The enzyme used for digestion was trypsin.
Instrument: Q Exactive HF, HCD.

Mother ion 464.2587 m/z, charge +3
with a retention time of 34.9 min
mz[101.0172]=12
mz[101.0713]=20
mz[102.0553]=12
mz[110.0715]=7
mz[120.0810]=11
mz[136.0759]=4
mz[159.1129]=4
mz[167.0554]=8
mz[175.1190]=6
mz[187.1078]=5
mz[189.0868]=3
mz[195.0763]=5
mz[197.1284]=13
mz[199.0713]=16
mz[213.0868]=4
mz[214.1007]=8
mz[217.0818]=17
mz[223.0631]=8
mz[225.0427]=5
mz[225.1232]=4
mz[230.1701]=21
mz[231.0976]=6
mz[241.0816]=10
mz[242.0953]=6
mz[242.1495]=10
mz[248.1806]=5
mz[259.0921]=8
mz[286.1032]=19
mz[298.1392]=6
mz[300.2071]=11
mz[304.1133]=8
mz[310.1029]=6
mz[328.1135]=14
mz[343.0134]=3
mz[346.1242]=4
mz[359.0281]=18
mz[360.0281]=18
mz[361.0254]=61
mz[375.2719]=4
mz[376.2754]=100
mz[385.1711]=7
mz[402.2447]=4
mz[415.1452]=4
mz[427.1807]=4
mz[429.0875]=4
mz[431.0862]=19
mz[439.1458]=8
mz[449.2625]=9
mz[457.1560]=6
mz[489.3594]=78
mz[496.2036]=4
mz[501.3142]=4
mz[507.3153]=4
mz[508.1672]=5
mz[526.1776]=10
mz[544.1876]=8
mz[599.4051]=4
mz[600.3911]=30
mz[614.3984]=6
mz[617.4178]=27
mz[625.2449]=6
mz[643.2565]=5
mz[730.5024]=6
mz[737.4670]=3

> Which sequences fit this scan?
EESESVLQLK(+229.16) - firm, 99%

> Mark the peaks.
376.28: y1, 489.36: y2, 600.39: y3-17, 617.42: y3, 230.17: cleaved tag, 101.07: immonium Q, 286.10: internal-SES-18, 217.08: internal-ES, 199.07: internal-ES-18, 328.11: b3-18, 102.06: a1, 241.08: b2-18, 242.15: internal-LQ, 304.11: internal-SES, 544.19: b5-18, 259.09: b2, 231.10: a2, 730.50: y4, 457.16: b4-18, 643.26: b6-18, 187.11: internal-SV, 159.11: internal-SV-28, 346.12: b3, 599.41: y3-18, 189.09: internal-ES-28

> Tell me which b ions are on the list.
b2 and b3.

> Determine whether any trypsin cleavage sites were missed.
The peptide contains none.